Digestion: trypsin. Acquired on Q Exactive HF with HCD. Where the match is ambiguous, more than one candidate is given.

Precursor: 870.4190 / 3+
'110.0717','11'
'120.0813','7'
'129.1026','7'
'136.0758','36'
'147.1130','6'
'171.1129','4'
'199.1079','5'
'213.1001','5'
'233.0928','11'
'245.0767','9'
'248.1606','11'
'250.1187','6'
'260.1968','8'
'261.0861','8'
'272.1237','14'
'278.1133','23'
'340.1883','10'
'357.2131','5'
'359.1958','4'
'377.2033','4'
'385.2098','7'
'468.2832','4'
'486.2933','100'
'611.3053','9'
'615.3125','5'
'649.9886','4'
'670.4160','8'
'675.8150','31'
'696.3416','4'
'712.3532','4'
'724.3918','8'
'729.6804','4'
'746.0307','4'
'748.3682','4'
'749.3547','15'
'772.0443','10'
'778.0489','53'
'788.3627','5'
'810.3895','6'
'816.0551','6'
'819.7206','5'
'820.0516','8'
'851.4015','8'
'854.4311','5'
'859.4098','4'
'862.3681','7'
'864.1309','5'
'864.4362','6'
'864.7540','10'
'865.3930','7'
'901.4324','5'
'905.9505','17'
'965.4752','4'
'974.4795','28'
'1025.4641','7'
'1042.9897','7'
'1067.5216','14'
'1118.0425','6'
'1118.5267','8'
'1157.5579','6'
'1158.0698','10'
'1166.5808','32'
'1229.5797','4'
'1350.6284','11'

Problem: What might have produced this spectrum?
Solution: YNPTWHCIVGRNFGSYVTHETK (99%)

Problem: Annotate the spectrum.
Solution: 147.11 (y1) | 248.16 (y2) | 377.20 (y3) | 615.31 (y5) | 748.37 (y13^2) | 905.95 (y16^2) | 974.48 (y17^2) | 1067.52 (y18^2) | 1118.04 (y19^2) | 778.05 (y20^3) | 278.11 (b2) | 129.10 (y1-H2O) | 359.20 (y3-H2O) | 965.48 (y17-H2O^2) | 1157.56 (y20-H2O^2) | 261.09 (b2-NH3) | 250.12 (a2) | 110.07 (H immonium) | 120.08 (F immonium) | 136.08 (Y immonium)